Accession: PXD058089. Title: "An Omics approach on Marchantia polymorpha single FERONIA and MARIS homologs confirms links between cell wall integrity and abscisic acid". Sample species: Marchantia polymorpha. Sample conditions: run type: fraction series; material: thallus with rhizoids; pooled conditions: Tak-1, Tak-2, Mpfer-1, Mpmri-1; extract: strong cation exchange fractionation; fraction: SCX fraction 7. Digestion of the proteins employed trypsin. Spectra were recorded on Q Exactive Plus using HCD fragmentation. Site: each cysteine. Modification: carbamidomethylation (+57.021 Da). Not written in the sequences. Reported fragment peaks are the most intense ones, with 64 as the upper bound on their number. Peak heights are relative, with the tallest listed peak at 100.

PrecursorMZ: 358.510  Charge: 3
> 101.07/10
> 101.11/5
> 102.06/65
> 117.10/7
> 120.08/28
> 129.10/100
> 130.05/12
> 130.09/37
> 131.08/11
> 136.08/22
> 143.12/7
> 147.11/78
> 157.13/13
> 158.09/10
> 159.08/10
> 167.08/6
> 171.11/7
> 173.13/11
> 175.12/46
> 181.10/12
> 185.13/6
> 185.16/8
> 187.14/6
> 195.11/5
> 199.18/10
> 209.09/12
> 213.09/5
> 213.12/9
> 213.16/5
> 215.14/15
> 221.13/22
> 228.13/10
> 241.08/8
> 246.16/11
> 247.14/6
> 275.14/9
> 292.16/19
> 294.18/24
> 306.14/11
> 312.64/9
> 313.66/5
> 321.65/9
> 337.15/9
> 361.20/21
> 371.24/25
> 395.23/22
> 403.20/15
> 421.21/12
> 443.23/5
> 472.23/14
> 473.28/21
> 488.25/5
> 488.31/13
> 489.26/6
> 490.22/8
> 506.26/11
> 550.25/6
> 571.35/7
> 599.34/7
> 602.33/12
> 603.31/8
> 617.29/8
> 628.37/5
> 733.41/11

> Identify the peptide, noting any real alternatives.
1. KYEEETFK - 0.99

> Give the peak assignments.
ion	m/z
y1	147.11
y2	294.18
y3	395.23
b2	292.16
b3	421.21
b4	550.25
y1-18	129.10
y1-17	130.09
y4-18	506.26
b2-17	275.14
b3-18	403.20
a1	101.11
E immonium	102.06
F immonium	120.08
Y immonium	136.08

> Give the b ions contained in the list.
b2, b3 and b4.

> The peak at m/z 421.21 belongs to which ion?
The peak at m/z 421.21 is the ion b3, which here means the first 3 residues (KYE), charge 1+.